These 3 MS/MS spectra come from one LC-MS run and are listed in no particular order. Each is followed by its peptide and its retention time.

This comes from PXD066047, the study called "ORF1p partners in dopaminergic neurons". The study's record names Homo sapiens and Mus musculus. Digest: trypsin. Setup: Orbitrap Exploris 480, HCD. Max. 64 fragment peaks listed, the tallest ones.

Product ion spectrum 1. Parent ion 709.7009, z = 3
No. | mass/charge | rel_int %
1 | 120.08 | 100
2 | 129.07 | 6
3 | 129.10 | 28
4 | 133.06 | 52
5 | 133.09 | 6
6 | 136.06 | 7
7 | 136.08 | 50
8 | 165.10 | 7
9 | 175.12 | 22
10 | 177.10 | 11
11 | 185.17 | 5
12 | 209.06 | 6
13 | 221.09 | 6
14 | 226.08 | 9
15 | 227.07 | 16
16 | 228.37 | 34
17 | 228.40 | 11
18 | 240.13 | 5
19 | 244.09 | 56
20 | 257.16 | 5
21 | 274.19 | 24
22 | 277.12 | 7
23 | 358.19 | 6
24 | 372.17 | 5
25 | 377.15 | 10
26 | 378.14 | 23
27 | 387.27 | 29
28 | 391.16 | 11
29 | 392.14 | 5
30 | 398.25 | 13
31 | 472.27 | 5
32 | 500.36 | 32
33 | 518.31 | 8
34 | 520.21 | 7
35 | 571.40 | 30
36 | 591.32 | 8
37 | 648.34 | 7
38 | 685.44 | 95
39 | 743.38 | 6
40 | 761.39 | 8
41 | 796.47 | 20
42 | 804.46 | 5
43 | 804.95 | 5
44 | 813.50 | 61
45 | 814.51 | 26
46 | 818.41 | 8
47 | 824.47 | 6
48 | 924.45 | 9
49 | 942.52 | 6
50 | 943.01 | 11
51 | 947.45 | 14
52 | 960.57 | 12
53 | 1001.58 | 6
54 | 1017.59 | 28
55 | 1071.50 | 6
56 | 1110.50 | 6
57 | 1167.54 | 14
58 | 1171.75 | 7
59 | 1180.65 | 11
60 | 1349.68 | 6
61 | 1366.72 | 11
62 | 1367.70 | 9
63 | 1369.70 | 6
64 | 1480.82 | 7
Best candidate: DQFEKLGEYGFQNALIVR
Certainty: 99%
Labelled peaks: imm. F (120.08), imm. Y (136.08), y1 (175.12), YG internal (221.09), b2-H2O (226.08), b2-NH3 (227.07), b2 (244.09), y2-NH3 (257.16), y2 (274.19), FE internal (277.12), y3 (387.27), b3 (391.16), y8-NH3²⁺ (472.27), y4 (500.36), b4 (520.21), y5 (571.40), y6 (685.44), b6-H2O (743.38), b6 (761.39), y7-NH3 (796.47), y14²⁺ (804.46), y7 (813.50), b7 (818.41), y16²⁺ (942.52), b8 (947.45), y8 (960.57), y9 (1017.59), b9 (1110.50), b10 (1167.54), y10 (1180.65), y12-NH3 (1349.68), y12 (1366.72)
Elution time: 77.3 minutes

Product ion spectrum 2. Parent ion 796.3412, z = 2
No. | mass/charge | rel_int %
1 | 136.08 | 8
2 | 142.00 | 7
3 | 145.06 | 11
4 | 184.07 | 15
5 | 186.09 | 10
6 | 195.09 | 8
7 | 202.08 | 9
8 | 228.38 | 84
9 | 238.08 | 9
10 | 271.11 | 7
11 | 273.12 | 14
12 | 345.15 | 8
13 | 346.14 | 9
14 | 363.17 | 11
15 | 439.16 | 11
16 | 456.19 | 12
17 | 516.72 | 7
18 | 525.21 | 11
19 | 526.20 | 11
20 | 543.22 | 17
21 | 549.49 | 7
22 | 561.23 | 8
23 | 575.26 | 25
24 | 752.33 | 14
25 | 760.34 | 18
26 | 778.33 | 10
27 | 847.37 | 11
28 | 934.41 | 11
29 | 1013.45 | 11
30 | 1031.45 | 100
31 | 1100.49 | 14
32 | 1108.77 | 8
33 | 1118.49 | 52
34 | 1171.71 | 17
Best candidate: GSGSGQSPSSGQHGTGFG
Certainty: 99%
Labelled peaks: b2 (145.06), b3-H2O (184.07), GQ internal (186.09), HG internal (195.09), b3 (202.08), b4-H2O (271.11), SGQ internal (273.12), b5 (346.14), y4-H2O (363.17), b6-H2O (456.19), b7-H2O (543.22), b7 (561.23), y6 (575.26), y8 (760.34), y9 (847.37), y10 (934.41), y11-H2O (1013.45), y11 (1031.45), y12-H2O (1100.49), y12 (1118.49)
Elution time: 24.3 minutes

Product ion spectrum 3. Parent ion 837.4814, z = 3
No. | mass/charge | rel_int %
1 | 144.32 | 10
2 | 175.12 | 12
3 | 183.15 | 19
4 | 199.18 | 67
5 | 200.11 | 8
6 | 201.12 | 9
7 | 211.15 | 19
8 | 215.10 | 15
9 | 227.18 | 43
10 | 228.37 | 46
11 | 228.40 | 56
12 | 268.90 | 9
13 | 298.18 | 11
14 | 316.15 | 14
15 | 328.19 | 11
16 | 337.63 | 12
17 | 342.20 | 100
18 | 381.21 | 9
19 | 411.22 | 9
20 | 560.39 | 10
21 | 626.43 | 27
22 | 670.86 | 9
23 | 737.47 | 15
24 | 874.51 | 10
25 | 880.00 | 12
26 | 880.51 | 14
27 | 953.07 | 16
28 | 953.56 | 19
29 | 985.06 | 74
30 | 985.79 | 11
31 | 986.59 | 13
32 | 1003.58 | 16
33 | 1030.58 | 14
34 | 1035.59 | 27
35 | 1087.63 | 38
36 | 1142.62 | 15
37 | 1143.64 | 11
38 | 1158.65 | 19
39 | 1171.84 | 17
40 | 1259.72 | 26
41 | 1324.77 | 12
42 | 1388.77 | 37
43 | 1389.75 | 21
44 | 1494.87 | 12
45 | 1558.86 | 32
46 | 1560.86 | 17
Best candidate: LLDVTPLSLGIETAGGVM(+15.99)TPLIKR
Certainty: 99%
Labelled peaks: y1 (175.12), PL-CO internal (183.15), a2 (199.18), VT internal (201.12), PL internal (211.15), DV internal (215.10), b2 (227.18), VTP internal (298.18), DVT internal (316.15), LDV internal (328.19), b3 (342.20), y5 (626.43), y7 (874.51), y17²⁺ (880.00), y17²⁺ 13C (880.51), y19²⁺ (985.06), y20²⁺ (1035.59), y10 (1087.63), y22²⁺ (1142.62), y11 (1158.65), y12 (1259.72), y13 (1388.77), y15-CH4SO (1494.87), y15 (1558.86)
Elution time: 87.2 minutes